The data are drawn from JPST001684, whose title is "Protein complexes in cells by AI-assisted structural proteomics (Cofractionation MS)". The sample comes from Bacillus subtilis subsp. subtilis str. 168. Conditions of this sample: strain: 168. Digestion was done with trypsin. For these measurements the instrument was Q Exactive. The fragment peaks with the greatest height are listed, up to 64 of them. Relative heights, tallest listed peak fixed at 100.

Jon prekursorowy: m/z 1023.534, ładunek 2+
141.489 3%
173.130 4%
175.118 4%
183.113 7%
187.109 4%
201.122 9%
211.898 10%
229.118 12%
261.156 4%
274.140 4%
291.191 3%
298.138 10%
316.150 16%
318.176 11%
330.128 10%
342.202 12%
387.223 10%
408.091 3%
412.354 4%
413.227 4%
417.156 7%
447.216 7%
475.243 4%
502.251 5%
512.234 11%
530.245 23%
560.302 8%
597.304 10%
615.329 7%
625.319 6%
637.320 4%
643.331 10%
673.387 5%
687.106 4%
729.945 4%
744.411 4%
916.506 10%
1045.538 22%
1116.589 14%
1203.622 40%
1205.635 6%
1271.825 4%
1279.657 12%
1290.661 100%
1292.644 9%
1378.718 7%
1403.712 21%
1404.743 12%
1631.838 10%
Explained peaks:
ion	m/z
y1	175.12
y2	318.18
y3	447.22
y4	560.30
y5	673.39
y6	744.41
y8	916.51
y9	1045.54
y10	1116.59
y11	1203.62
y12	1290.66
y13	1403.71
y15	1631.84
b2	201.12
b3	316.15
b5	530.25
b6	643.33
y12-NH3++	637.32
b2-H2O	183.11
b3-H2O	298.14
b5-H2O	512.23
b6-H2O	625.32
a2	173.13
a5	502.25
a6	615.33
internal DL	229.12
internal DVD	330.13
internal DLL	342.20
Assignment: LSDVDLLSSAETAALLEE[Methyl]R, probability 85% or anything else, probability 15%
Monoisotopic mass: 2045.0528 Da
Intensity explained: 76%
Cleavages seen: 16 of 18
From protein: Surfactin synthase subunit 2 (srfAB, Q04747)
Protein positions: 1470-1488
Species: Bacillus subtilis
Observed mass: 2045.053 Da
Order not fixed by the main ion series: L1-S2, T12-A13